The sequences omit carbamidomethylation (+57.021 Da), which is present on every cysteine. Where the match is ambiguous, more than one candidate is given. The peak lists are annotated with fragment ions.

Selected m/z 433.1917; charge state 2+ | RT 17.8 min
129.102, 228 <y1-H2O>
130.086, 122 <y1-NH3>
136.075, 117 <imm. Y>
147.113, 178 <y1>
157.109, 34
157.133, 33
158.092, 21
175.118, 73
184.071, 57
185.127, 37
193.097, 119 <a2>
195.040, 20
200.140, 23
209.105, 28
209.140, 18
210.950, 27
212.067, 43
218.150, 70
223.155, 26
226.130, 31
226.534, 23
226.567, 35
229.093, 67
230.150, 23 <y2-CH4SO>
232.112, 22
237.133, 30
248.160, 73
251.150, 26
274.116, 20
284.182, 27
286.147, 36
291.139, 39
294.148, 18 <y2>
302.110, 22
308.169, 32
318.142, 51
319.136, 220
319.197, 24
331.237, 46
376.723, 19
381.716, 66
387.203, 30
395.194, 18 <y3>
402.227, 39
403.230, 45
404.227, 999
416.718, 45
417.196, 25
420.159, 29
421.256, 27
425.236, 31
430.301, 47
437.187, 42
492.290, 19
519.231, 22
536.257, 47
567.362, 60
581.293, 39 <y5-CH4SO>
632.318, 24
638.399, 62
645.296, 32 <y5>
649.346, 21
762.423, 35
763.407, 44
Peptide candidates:
* GYSYTM[+15.9949]K - tentative, 60%
Precursor neutral mass: 864.369 Da

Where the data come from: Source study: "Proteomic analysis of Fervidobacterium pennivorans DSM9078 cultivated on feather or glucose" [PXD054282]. The origin of the sample is Fervidobacterium pennivorans DSM 9078. Sample conditions: strain: DSM 9078; genome: CP003260. Digested with trypsin. MS/MS acquired on Orbitrap Exploris 480.